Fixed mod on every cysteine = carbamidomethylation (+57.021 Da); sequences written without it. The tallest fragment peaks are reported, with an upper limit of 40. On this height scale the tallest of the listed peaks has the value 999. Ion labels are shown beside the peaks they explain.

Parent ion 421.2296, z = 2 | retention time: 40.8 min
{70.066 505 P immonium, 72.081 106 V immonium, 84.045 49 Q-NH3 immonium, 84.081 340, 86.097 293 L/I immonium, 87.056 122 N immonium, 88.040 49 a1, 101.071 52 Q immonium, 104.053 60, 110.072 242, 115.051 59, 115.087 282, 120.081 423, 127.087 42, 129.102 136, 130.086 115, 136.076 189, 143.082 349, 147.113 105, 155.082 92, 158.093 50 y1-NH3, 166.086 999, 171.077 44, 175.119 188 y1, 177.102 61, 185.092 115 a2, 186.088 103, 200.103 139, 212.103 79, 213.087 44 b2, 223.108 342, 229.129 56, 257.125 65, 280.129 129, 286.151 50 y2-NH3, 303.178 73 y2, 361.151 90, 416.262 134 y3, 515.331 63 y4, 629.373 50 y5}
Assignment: DPNVIQR - 99%
Mods: none
Chemical formula: C35H60N12O12
Mass error: -0.9 ppm
Bonds covered: 5 of 6
Protein match: UPF0354 protein SAV1743 (SAV1743, Q99TC1)
Protein positions: 267-273
Neutral mass: 840.445 Da
Order not shown by the fragments: D1-P2

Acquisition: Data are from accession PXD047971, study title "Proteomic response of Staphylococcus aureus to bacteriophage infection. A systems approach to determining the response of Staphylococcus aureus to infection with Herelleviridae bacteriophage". Derived from Staphylococcus aureus. Sample conditions: strain: SA191REV (sequence type 239); material: cells; medium: LB. Protein digestion was performed with trypsin. These spectra were measured on Q Exactive HF.